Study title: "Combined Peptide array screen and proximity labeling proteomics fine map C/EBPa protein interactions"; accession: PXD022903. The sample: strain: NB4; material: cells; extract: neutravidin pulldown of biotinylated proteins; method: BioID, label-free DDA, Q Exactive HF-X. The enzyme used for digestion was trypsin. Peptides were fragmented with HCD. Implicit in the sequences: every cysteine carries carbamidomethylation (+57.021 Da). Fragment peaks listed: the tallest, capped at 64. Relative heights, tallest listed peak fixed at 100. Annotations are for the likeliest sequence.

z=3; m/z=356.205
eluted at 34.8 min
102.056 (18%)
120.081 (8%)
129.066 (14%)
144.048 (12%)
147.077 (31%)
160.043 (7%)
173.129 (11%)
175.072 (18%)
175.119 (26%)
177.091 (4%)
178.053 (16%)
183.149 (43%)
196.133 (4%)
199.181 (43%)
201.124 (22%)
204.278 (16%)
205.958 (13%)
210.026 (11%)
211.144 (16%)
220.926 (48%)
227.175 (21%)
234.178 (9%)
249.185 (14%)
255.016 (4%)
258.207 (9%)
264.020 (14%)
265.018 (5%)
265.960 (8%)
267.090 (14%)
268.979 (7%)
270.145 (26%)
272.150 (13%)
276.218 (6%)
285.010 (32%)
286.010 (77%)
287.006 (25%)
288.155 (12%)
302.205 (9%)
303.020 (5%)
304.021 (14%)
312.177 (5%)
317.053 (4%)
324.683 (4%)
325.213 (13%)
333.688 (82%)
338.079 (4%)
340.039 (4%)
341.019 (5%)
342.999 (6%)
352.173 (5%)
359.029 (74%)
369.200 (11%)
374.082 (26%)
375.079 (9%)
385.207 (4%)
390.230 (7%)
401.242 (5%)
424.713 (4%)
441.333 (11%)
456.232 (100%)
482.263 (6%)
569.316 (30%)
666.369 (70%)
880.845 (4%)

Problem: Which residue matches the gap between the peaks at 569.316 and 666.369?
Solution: The two peaks differ by 97.053; this matches proline (P), residue mass 97.053.

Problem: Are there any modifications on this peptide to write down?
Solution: No.

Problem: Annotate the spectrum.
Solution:
175.119	y1 +R
312.177	y2 +H
369.200	y3 +G
456.232	y4 +S
569.316	y5 +I
666.369	y6 +P
333.688	y6^2+
390.230	y7^2+ +I
175.072	b2 +SS
288.155	b3 +L
401.242	b4 +I
352.173	y3-17
324.683	y6-18^2+
270.145	b3-18
147.077	a2

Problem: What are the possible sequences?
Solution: SSLIPISGHR (very high, 99%)

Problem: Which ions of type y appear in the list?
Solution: y1, y2, y3, y4, y5, y6 and y7.

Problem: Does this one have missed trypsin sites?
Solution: There are none.

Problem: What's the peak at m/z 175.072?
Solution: m/z 175.072, ion b2, the first 2 residues (SS), charge 1+.

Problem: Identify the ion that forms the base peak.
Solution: At m/z 456.232 the ion is y4, which denotes the last 4 residues (SGHR), charge 1+.